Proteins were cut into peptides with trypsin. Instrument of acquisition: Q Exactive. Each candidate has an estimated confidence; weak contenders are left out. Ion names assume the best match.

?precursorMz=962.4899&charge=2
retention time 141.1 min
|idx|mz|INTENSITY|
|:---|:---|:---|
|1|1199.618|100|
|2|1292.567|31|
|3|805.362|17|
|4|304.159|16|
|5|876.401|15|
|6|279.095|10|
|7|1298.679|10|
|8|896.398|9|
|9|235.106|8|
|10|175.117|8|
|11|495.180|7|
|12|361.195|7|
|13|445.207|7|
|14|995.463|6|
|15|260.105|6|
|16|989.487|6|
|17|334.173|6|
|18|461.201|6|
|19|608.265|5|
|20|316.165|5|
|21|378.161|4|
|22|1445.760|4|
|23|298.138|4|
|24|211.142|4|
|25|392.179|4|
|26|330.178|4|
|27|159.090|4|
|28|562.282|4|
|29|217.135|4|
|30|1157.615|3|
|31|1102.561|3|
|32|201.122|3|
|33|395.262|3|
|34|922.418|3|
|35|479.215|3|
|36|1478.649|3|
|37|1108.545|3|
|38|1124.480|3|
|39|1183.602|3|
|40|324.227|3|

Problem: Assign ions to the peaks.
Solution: 175.12 -> y1 | 201.12 -> internal LS | 211.14 -> internal PL | 235.11 -> internal SF | 279.10 -> b2 | 304.16 -> y2 | 316.17 -> internal SFV-H2O | 324.23 -> internal PLL | 334.17 -> internal SFV | 392.18 -> b3 | 395.26 -> internal PLLA | 461.20 -> b4-H2O | 479.22 -> b4 | 608.27 -> b5-H2O | 805.36 -> y7 | 876.40 -> y8 | 989.49 -> y9 | 1102.56 -> y10 | 1199.62 -> y11 | 1298.68 -> y12 | 1445.76 -> y13

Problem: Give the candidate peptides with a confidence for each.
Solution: YDLSFVPLLAPTSTDER
Probability correct: 99%

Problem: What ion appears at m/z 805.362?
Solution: The peak at m/z 805.362 comes from y7, that is, the last 7 residues (PTSTDER), charge 1+.

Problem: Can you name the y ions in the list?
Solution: y1, y2, y7, y8, y9, y10, y11, y12 and y13.